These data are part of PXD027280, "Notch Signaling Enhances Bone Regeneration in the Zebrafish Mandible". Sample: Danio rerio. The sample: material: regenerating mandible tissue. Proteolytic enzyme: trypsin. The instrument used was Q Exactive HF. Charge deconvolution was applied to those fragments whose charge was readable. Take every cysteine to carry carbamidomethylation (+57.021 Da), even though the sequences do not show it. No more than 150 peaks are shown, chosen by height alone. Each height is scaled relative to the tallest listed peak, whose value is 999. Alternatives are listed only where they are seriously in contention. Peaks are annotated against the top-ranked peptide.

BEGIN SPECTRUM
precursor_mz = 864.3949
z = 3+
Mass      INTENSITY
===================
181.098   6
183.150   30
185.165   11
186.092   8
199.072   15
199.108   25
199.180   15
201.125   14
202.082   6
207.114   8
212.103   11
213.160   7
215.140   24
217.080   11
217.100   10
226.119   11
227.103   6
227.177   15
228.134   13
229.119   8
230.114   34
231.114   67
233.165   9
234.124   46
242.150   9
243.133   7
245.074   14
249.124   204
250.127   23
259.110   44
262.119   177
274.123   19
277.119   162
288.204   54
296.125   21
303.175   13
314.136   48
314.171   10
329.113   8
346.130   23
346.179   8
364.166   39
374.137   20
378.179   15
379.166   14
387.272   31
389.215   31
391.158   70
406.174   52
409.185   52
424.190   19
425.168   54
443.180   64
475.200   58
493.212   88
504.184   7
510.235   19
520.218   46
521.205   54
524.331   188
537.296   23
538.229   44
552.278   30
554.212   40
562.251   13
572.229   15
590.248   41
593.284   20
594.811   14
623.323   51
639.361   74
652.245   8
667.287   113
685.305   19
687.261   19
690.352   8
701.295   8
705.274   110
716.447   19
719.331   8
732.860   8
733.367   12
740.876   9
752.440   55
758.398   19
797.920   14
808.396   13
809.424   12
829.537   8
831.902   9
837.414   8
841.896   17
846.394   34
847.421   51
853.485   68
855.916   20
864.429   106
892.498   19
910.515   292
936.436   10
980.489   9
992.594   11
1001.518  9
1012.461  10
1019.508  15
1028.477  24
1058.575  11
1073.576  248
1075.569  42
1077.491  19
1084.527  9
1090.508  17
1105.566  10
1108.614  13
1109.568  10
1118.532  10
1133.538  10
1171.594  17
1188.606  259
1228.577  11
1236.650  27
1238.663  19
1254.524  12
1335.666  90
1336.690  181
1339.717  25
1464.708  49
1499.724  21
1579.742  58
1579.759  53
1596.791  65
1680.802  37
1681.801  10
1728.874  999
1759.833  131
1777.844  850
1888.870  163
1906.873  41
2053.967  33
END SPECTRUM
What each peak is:
ion	m/z
y2	288.204
y3	387.272
y4	524.331
y5	639.361
y6	752.440
y7	853.485
y8	910.515
y9	1073.576
y9++	537.296
y10	1188.606
y10++	594.811
y11	1335.666
y12	1464.708
y12++	732.860
y13	1579.742
y14	1680.802
y15	1777.844
y16	1906.873
y17	2053.967
b2	277.119
b3	424.190
b4	538.229
b5	685.305
b8	1012.461
y8-H2O	892.498
y10-NH3	1171.594
y14-H2O++	831.902
y15-H2O	1759.833
y16-H2O	1888.870
b2-H2O	259.110
b3-H2O	406.174
b4-H2O	520.218
b4-NH3	521.205
b5-H2O	667.287
a2	249.124
a4	510.235
int. PT-H2O	181.098
int. VI-CO	185.165
int. TD-H2O	199.072
int. PT	199.108
int. LD-CO	201.125
int. VI	213.160
int. TL	215.140
int. TD	217.080
int. EP	227.103
int. LD	229.119
int. FN-CO	234.124
int. FN	262.119
int. PTD-H2O	296.125
int. PTD	314.136
int. FFN	409.185
int. EPTD	443.180
int. PTDEF	590.248
int. PTDEFD	705.274
a2 M+1	250.127
y12++ M+1	733.367
y14 M+1	1681.801
Shortlist:
- EFFNFEPTDEFDYGTLDHVIR, probability 99%
Molecular formula: C120H163N27O38; Theoretical neutral mass: 2590.1652 Da; Mass error: -0.9 ppm; Share of listed intensity explained: 60%; Backbone bonds with an ion: 18 of 20; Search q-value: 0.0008; Protein match: NAD(P) transhydrogenase, mitochondrial isoform X1 (nnt2, A0AC58HW59); Protein's organism: Danio rerio; Neutral mass: 2590.163 Da